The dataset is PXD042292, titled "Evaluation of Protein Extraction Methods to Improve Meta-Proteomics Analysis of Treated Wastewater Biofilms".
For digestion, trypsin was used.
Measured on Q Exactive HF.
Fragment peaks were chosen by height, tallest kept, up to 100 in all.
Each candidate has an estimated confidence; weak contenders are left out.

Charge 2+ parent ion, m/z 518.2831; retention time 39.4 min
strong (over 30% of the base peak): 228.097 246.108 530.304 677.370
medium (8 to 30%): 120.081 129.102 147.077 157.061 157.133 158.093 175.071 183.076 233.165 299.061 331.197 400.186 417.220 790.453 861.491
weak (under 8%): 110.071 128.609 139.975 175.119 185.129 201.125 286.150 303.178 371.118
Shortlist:
* SSAIFINAGR: 99%
Elemental formula: C45H74N14O14
Calculated monoisotopic mass: 1034.5509 Da
Share of listed intensity explained: 82%
Backbone bonds with an ion: 7 of 9
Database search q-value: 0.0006
Protein's organism: Escherichia coli
Order not shown by the fragments: A8-G9
Matched peaks:
ion	m/z
imm(F)	120.081
a(2)	147.077
b(2)-H2O	157.061
int(AI-CO)	157.133
y(1)-NH3	158.093
b(2)	175.071
y(1)	175.119
int(AI)	185.129
b(3)-H2O	228.097
b(3)	246.108
y(3)-NH3	286.150
y(3)	303.178
y(4)-NH3	400.186
y(4)	417.220
y(5)	530.304
y(6)	677.370
y(7)	790.453
y(8)	861.491